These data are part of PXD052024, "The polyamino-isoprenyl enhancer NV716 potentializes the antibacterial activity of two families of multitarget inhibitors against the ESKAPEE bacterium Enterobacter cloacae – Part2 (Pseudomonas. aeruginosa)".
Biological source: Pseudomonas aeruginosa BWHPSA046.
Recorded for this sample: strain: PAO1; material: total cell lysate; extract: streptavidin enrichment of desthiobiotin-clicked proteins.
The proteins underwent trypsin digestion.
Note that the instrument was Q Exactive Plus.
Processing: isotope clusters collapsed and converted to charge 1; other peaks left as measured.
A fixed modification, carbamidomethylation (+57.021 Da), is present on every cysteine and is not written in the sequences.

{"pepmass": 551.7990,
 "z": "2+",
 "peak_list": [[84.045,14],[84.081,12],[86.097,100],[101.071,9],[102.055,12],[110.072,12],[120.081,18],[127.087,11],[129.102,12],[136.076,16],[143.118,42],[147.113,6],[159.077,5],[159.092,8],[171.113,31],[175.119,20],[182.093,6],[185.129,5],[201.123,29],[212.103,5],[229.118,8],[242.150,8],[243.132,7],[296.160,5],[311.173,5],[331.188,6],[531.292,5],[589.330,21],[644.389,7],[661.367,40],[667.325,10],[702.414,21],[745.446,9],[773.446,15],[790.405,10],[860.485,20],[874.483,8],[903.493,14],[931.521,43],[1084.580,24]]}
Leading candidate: QALEPFLER, 0.99
Molecular formula: C50H79N13O15
Mass error: +1.4 ppm
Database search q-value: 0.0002
Neutral mass: 1101.583 Da
Residues whose order the peaks leave open: Q1-A2, P5-E8
Ion assignments:
ion	m/z
y1	175.119
y5	661.367
y5^2	331.188
y6	790.405
y7	903.493
b2-H2O	182.093
b3-NH3	296.160
a1	101.071
imm. E-H2O	84.045
imm. L/I	86.097
imm. E	102.055
imm. F	120.081